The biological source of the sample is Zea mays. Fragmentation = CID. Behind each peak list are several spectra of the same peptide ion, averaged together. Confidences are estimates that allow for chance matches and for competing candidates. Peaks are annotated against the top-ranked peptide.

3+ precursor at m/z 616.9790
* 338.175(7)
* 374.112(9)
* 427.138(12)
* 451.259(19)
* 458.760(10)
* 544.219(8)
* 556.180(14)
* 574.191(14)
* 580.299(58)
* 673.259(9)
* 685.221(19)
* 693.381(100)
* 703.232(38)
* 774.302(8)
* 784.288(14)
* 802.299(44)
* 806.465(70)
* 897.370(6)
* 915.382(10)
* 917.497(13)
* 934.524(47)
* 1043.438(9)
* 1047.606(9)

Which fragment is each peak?
y2 at 338.175, y3 at 451.259, y4 at 580.299, y5 at 693.381, y6 at 806.465, y7 at 934.524, y8 at 1047.606, b5 at 574.191, b6 at 703.232, b7 at 802.299, b8 at 915.382, b9 at 1043.438, y7-NH3 at 917.497, y7-H2O++ at 458.760, b4-H2O at 427.138, b5-H2O at 556.180, b6-H2O at 685.221, b7-H2O at 784.288, b8-H2O at 897.370, a7 at 774.302, internal DEE at 374.112

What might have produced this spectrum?
EEADEEVLQILELYR (confidence 0.99)